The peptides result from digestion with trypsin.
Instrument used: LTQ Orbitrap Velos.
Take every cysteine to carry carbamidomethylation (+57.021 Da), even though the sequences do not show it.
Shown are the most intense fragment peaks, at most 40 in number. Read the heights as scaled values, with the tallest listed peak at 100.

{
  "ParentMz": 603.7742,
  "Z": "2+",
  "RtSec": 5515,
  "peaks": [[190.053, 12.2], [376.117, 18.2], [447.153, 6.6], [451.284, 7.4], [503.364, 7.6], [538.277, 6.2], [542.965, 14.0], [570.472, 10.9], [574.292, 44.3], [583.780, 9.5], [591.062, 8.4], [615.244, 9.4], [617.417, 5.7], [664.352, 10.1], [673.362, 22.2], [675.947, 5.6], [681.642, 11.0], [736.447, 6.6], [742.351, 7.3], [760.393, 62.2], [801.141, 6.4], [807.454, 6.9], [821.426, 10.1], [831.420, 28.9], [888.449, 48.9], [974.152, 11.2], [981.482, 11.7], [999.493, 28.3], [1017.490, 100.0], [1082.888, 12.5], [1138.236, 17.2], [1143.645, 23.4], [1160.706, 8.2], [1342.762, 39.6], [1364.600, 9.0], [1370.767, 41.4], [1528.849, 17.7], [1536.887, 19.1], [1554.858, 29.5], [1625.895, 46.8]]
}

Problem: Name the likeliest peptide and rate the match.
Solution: (+42.01)-M(+15.99)EGASVSTNPR
Conf.: 99%
Other candidates: none

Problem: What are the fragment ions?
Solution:
| m/z | ion |
|---|---|
| 1017.49 | y10 |
| 760.39 | y7 |
| 888.45 | y9 |
| 574.29 | y5 |
| 673.36 | y6 |
| 376.12 | b3 |
| 190.05 | b1 |
| 615.24 | b6-H2O |
| 447.15 | b4 |

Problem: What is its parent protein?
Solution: PHD-type domain-containing protein (PHYPA_009618, A0A2K1KHI2), residues 1 to 11 (not unique: other genes encoding it, 2).

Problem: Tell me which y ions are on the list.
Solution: y5, y6, y7, y9 and y10.

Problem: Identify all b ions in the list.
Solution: b1, b3 and b4.